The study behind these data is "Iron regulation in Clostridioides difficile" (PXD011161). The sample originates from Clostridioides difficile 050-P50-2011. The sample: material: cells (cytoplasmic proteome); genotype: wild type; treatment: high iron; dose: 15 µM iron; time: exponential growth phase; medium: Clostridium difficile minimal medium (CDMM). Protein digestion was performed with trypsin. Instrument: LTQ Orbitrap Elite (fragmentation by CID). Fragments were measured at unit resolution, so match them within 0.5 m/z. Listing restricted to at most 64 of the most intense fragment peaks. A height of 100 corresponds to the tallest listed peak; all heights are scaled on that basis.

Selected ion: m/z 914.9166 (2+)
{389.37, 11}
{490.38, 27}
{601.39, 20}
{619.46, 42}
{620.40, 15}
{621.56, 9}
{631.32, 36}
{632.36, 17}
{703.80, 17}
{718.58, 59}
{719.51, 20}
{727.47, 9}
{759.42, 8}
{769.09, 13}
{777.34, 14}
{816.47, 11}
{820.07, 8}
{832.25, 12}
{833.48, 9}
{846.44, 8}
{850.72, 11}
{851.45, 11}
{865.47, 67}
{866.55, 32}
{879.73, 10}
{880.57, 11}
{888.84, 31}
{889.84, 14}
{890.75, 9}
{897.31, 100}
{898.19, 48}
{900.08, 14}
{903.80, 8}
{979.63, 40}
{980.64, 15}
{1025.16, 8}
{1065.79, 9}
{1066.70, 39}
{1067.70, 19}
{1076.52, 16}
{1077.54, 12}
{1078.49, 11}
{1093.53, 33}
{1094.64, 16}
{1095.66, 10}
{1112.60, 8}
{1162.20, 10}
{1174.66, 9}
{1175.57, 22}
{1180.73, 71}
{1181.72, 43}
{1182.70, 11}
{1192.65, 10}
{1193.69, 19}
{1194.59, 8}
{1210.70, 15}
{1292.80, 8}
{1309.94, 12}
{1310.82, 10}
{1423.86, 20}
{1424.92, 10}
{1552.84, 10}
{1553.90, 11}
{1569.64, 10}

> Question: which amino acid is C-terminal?
Lysine, written K.

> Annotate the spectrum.
y3 at 389.37; y4 at 490.38; y5 at 619.46; y6 at 718.58; y7 at 865.47; y8 at 979.63; y9 at 1066.70; y10 at 1180.73; y12 at 1423.86; y13 at 1552.84; y14(2+) at 850.72; b10 at 1210.70; b13 at 1569.64; y5-18 at 601.39; b5-18 at 631.32; b9-18 at 1093.53; b10-18 at 1192.65; b10-17 at 1193.69; y5 isotope at 620.40; y6 isotope at 719.51; y7 isotope at 866.55; y8 isotope at 980.64; y9 isotope at 1067.70; b9-18 isotope at 1094.64; y10 isotope at 1181.72; b10-17 isotope at 1194.59; y12 isotope at 1424.92; y13 isotope at 1553.90

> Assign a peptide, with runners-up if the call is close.
1) EFENENSNFVETEIK, 99%

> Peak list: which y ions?
y3, y4, y5, y6, y7, y8, y9, y10, y12, y13 and y14.

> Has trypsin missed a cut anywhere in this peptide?
Zero.

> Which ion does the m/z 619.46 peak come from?
mz=619.46; ion=y5; description=the last 5 residues (ETEIK), charge 1+

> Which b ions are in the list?
b10 and b13.